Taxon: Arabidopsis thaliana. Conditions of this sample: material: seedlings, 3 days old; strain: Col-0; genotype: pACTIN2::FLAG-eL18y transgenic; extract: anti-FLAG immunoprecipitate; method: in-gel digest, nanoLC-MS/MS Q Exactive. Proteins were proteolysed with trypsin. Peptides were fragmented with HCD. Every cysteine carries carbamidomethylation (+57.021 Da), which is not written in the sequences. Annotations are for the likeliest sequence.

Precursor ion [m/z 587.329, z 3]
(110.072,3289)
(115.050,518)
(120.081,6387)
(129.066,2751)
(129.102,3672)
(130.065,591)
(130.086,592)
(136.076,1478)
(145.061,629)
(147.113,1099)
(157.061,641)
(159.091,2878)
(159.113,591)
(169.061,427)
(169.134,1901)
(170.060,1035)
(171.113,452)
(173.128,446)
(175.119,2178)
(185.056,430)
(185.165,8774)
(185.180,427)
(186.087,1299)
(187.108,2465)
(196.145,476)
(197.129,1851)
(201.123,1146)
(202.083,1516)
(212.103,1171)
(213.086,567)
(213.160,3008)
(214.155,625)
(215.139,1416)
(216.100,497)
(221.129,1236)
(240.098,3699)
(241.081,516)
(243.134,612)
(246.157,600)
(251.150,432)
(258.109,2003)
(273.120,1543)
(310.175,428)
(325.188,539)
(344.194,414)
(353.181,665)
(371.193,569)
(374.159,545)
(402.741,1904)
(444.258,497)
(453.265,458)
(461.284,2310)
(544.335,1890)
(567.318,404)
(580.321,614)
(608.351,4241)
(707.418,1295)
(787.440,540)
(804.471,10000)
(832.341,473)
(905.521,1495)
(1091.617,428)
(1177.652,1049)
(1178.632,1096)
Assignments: 175.119: y1, 246.157: y2, 461.284: y4, 608.351: y5, 707.418: y6, 804.471: y7, 402.741: y7(2+), 905.521: y8, 453.265: y8(2+), 213.160: b2, 444.258: y4-NH3, 787.440: y7-NH3, 580.321: y11-H2O(2+), 185.165: a2, 145.061: SG internal, 169.134: PV-CO internal, 173.128: LS-CO internal, 186.087: GQ internal, 197.129: PV internal, 201.123: LS internal, 215.139: LE-CO internal, 240.098: EQ-H2O internal, 243.134: LE internal, 258.109: EQ internal, 273.120: SGQ internal, 344.194: PVF internal, 353.181: LEQ-H2O internal, 371.193: LEQ internal, 120.081: imm(F)
Top candidate: VLEQLSGQTPVFSKAR - 99%
PTMs: none | Bond coverage: 8 of 15 | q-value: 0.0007 | Observed mass: 1758.965 Da